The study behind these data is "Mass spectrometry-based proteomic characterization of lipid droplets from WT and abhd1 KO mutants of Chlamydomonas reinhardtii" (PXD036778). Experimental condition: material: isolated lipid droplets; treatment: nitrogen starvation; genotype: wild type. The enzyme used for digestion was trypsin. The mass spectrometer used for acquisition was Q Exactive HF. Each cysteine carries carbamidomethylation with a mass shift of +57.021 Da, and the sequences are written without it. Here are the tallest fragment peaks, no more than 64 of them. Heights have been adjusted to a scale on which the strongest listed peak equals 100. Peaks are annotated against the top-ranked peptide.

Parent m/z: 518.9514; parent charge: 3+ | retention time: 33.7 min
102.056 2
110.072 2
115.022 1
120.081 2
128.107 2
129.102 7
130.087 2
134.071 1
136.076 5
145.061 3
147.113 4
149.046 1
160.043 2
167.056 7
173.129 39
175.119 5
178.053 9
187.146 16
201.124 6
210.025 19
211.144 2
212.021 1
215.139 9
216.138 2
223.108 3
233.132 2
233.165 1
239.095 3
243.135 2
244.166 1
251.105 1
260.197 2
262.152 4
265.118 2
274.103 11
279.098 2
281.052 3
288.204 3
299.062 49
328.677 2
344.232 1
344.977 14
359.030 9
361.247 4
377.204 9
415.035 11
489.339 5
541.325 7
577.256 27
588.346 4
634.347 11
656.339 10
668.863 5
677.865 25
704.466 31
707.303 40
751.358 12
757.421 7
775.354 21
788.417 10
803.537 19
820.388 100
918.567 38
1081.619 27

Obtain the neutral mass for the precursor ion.
By the relation M = (m/z − 1.00728) × 3, M is 1553.832 Da.

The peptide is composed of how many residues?
14 amino acid residues.

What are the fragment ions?
  147.113 y1 +K
  260.197 y2 +L
  361.247 y3 +T
  489.339 y4 +K
  704.466 y6 +SK
  803.537 y7 +V
  918.567 y8 +D
  1081.619 y9 +Y
  541.325 y9(2+)
  634.347 y11(2+) +GE
  677.865 y12(2+) +S
  201.124 b2 +SI
  129.102 y1-H2O
  130.087 y1-NH3
  668.863 y12-H2O(2+)
  173.129 a2
  274.103 internal-SGE
  344.232 internal-SKK
  102.056 imm E
  136.076 imm Y

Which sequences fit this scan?
SISGEYDVSKKTLK
Estimated probability: 0.99
Could also be: nothing close

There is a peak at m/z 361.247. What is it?
It is y3 at m/z 361.247: the last 3 residues (TLK), charge 1+.

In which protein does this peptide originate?
Uncharacterized protein (CHLRE_01g002500v5, A0A2K3E4T1), residues 5 to 18; it is shared, with other genes numbering 1.

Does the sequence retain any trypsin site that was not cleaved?
Yes: after K10 and K11 (2 in all).